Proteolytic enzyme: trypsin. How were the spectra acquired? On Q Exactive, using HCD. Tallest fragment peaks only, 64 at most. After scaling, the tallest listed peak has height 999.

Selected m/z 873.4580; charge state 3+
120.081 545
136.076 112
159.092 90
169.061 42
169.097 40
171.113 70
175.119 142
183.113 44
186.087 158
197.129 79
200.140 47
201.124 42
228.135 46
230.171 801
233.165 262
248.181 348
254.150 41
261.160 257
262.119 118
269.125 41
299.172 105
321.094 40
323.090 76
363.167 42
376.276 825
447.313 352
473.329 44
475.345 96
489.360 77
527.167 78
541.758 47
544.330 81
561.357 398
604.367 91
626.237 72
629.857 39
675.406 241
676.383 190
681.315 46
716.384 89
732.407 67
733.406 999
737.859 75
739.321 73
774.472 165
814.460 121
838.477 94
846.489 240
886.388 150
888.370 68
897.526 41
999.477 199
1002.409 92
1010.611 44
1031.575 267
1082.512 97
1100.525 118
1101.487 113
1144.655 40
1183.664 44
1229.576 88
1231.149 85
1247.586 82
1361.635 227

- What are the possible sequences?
  FLVNC[+57.0215]HDLTFNILGQIGDNAK[+229.1629], 99%

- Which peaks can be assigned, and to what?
  y1: 376.276
y2: 447.313
y3: 561.357
y4: 676.383
y5: 733.406
y6: 846.489
y8: 1031.575
y9: 1144.655
b2: 261.160
b7: 886.388
b8: 999.477
b9: 1100.525
b10: 1247.586
b11: 1361.635
b11 2+: 681.315
b12 2+: 737.859
y3-NH3: 544.330
y5-NH3: 716.384
b9-H2O: 1082.512
b9-H2O 2+: 541.758
b10-H2O: 1229.576
a2: 233.165
internal LG: 171.113
internal GQ: 186.087
internal NI-CO: 200.140
internal NI: 228.135
internal FN: 262.119
internal LGQ: 299.172
internal TFN: 363.167
internal NC[+57.0215]HD: 527.167
imm F: 120.081
cleaved tag: 230.171

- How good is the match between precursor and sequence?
  Calculation gives m/z 873.4581, hence an error of -0.1 ppm.

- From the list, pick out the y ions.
  y1, y2, y3, y4, y5, y6, y8 and y9.

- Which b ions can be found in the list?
  b2, b7, b8, b9, b10, b11 and b12.

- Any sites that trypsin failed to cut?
  No, none.